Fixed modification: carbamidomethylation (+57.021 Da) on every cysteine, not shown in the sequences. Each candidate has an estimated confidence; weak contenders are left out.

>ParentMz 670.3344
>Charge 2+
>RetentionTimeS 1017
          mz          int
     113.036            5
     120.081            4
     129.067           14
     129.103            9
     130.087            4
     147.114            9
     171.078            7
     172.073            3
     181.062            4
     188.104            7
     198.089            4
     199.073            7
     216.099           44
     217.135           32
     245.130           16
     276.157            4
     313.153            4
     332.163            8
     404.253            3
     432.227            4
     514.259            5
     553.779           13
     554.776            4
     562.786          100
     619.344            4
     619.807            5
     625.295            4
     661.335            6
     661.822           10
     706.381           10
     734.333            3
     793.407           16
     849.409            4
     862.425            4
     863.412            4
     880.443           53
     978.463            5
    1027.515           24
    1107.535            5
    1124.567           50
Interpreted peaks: 562.79: y10++; 880.44: y8; 1124.57: y10; 216.10: b2; 217.14: int PF-CO; 1027.52: y9; 245.13: int PF; 793.41: y7; 553.78: y10-H2O++; 661.82: prec-NH3++; 706.38: y6; 129.10: y1-H2O; 147.11: y1; 332.16: int PFS; 188.10: a2; 199.07: b2-NH3; 1107.54: y10-NH3; 619.81: y11++; 514.26: y9++; 313.15: b3; 130.09: y1-NH3; 198.09: b2-H2O; 120.08: immonium F; 862.43: y8-H2O; 276.16: y2; 619.34: y5; 863.41: y8-NH3; 404.25: y3
Shortlist:
1) TNPFSSSTNKEK | 99%
Monoisotopic mass: 1338.6416 Da | Error: +9.5 ppm | Explained intensity: 88% | Protein: Protein SDA1 homolog (SDAD1, Q9NVU7) | Residues: 634-645 | Observed mass: 1338.654 Da | Order taken from the database: T8-N9

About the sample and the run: The sample is from Homo sapiens. Cleavage enzyme: trypsin. Method used for fragmentation: HCD.